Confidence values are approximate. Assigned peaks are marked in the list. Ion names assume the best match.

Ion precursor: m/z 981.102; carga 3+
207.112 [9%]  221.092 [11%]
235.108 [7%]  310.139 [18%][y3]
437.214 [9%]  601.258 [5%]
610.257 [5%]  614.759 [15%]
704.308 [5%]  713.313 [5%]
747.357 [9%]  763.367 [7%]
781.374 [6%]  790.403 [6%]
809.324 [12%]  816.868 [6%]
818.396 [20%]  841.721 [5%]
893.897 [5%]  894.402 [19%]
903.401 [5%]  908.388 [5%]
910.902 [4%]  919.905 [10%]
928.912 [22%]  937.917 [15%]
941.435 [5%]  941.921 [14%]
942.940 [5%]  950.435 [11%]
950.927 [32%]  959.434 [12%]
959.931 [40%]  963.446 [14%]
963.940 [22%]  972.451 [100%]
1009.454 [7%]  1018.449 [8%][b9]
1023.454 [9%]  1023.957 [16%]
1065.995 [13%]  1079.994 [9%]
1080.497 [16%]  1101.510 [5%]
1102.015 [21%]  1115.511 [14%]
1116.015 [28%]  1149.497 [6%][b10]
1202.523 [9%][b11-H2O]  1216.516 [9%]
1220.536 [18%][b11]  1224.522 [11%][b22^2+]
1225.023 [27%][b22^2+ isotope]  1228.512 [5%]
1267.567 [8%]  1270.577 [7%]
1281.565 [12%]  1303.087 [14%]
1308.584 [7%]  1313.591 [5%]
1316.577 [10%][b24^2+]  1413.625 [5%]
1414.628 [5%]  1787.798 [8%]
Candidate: ETGDPRTNFMAPGMEEDRPMGQIAYGA (60%)
Neutral mass: 2940.284 Da

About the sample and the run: This one is from Thermochaetoides thermophila. Conditions of this sample: material: purified mitochondrial complex I. The protein sample was treated with trypsin for digestion. Instrument = Orbitrap Fusion Lumos; fragmentation = HCD.